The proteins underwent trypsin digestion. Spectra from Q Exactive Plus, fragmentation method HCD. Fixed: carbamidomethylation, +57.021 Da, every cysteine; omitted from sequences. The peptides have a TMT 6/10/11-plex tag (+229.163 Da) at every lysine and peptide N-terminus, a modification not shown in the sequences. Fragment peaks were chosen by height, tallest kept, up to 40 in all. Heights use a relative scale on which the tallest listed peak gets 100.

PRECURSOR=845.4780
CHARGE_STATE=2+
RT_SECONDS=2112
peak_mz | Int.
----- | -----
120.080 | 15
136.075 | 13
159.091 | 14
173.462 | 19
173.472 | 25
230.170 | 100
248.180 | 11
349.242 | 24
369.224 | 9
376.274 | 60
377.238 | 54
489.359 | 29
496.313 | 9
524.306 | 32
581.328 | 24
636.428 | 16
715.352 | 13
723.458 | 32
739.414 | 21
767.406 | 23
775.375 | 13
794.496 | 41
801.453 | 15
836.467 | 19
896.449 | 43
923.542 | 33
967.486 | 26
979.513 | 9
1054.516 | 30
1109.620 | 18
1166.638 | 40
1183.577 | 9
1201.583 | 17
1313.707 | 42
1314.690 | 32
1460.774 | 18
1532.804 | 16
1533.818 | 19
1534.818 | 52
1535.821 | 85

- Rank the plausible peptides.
  FFGWEASFLK
Conf.: probable
Close rivals: -

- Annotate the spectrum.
  376.274 y_1, 489.359 y_2, 636.428 y_3, 723.458 y_4, 794.496 y_5, 923.542 y_6, 1109.620 y_7, 1166.638 y_8, 1313.707 y_9, 377.238 b_1, 524.306 b_2, 581.328 b_3, 767.406 b_4, 896.449 b_5, 967.486 b_6, 1054.516 b_7, 1201.583 b_8, 1183.577 b_8-H2O, 349.242 a_1, 496.313 a_2, 739.414 a_4, 836.467 p-H2O(2+), 120.080 immonium F, 159.091 immonium W, 230.170 intact tag